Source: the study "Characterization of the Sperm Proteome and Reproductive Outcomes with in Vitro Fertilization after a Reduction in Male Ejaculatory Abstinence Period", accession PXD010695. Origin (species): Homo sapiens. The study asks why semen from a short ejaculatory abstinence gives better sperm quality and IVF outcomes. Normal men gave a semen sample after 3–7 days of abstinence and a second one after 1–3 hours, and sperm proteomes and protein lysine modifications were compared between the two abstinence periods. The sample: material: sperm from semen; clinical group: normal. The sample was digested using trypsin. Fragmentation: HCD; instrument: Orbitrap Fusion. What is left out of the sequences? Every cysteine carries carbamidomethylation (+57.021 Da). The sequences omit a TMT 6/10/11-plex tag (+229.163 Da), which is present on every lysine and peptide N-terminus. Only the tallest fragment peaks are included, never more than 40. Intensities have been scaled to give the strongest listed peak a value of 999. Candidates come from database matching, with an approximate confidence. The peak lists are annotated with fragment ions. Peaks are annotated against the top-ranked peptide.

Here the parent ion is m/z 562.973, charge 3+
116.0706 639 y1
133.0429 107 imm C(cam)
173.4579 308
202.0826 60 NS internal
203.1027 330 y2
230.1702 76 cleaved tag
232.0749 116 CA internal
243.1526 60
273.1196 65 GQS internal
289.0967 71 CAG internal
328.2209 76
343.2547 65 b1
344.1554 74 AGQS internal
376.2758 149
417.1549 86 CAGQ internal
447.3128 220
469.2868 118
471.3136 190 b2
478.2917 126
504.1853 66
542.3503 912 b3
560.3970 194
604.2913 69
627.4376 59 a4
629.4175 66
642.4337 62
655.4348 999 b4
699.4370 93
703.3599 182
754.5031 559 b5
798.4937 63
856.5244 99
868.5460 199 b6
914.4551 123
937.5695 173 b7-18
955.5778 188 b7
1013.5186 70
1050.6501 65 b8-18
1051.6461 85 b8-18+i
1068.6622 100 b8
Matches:
1. LQALVNSLCAGQSP | 0.99
PTMs: only the fixed ones | Chemical formula: C69[13C]4H124N19[15N]O23S | Source protein: Nicotinate phosphoribosyltransferase (NAPRT, Q6XQN6) | Protein positions: 525-538 | Taxon: Homo sapiens | Measured neutral mass: 1685.897 Da